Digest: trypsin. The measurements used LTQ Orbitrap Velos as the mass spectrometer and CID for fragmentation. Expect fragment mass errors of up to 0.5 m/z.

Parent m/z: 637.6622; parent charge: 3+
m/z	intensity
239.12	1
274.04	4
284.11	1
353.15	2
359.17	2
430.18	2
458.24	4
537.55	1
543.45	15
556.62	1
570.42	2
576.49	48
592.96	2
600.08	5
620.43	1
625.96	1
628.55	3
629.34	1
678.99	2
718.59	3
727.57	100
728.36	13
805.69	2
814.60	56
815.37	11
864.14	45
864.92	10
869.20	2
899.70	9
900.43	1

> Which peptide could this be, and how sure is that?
{"IAVC(pam)PTASGLSTHQIADR": "secure, 99%"}

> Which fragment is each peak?
b4+ 458.24
y15+++ 543.45
y16+++ 576.49
y11++ 592.96
y17+++ 600.08
y13++ 678.99
y14-H2O++ 718.59
y14++ or b7+ 727.57
y15++ or b8+ 814.60
y16++ 864.14
y17++ 899.70